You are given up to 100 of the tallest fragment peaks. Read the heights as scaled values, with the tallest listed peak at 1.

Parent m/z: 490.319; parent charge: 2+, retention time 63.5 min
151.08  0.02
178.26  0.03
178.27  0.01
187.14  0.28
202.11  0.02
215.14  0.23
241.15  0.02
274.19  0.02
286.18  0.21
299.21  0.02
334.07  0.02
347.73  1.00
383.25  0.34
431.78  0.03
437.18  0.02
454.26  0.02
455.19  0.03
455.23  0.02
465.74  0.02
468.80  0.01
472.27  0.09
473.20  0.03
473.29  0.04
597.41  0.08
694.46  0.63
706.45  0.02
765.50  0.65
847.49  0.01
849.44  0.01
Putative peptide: TLAPPLLRV
Posterior probability: 0.99
Runners-up: none
Mods: none; Elemental formula: C46H82N12O11; Intensity explained: 90%; Bonds covered: 5 of 8; From protein: Chondroitin sulfate proteoglycan 4 (CSPG4, Q6UVK1); Location: 1374-1382; Taxon: Homo sapiens; Residues the ladder does not order: T1-L2, P5-L7
Peak identities:
274.19: y2 +RV
597.41: y5 +PLL
299.21: y5^2
694.46: y6 +P
347.73: y6^2
765.50: y7 +A
383.25: y7^2
215.14: b2 +TL
286.18: b3 +A
706.45: b7
431.78: b8^2 +R
187.14: a2

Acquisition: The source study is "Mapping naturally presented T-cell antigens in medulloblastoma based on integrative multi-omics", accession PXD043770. Sample: Homo sapiens. Conditions of this sample: material: brain tumor tissue; clinical group: medulloblastoma; extract: HLA class I immunoprecipitation (W6/32). No protease digestion was performed before the peptides were measured. These are CID spectra acquired on Orbitrap Fusion Lumos.